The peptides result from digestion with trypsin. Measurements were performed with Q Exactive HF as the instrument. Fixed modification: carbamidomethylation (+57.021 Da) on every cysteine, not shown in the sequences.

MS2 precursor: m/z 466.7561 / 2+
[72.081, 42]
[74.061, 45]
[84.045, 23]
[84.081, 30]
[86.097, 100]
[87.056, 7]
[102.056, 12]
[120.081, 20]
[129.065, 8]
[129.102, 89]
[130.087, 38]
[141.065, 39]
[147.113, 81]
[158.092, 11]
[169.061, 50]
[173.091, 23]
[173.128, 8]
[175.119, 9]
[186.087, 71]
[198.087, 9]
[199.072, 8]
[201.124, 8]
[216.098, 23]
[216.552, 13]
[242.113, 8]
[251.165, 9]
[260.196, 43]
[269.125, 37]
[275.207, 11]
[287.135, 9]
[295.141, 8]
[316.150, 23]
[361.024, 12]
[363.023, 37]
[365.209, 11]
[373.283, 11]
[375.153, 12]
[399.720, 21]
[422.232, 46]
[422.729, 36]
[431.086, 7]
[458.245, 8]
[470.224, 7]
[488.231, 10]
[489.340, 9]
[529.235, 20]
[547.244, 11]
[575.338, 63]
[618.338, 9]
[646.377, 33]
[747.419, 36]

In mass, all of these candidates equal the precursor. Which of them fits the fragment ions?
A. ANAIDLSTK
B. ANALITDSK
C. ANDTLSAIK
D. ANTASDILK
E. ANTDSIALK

Candidate D. Ion types: b and y; matched: 3 for A, 3 for B, 4 for C, 8 for D and 6 for E.

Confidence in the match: 99%
Assigned peaks: immonium T 74.06; immonium K-NH3 84.08; immonium L/I 86.10; immonium N 87.06; y1-H2O 129.10; y1-NH3 130.09; y1 147.11; a2 158.09; b2-NH3 169.06; internal TA 173.09; b2 186.09; internal NT-H2O 198.09; internal NT 216.10; y2 260.20; b3-H2O 269.13; b3 287.14; internal SDI 316.15; y7-H2O^2 365.21; y3 373.28; internal TASD 375.15; y8-H2O^2 422.23; prec-NH3^2 458.25; y5 575.34; y6 646.38; y7 747.42